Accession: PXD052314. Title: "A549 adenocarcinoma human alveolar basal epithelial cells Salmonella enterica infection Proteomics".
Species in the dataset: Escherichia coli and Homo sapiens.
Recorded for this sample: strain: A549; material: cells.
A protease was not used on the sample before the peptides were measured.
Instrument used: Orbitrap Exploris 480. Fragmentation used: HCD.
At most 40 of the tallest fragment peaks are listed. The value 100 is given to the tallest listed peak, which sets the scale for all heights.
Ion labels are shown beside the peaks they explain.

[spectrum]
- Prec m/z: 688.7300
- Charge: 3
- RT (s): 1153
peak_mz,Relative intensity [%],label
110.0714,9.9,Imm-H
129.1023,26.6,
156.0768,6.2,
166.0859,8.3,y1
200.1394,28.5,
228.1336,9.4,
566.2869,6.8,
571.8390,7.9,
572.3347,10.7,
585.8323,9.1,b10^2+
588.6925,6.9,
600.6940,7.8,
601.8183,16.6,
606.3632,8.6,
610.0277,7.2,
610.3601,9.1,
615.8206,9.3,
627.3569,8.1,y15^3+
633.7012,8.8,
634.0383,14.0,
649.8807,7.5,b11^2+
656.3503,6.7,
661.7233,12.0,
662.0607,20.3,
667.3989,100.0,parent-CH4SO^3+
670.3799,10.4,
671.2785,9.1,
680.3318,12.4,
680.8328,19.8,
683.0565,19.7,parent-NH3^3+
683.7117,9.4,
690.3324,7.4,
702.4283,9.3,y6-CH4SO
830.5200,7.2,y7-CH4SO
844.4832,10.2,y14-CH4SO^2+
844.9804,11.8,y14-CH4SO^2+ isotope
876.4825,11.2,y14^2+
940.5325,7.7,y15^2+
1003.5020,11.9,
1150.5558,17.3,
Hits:
1. ALKHRQGKNHKM(ox)RIIAF, probability 90%
Modifications: oxidation on M12; Elemental formula: C91H154N32O21S; Mass error: -0.3 ppm; Share of listed intensity explained: 41%; Bond coverage: 5 of 16; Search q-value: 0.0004; Protein: 26S proteasome non-ATPase regulatory subunit 4 (PSMD4, P55036); Position in protein: 96-112; Protein's organism: Homo sapiens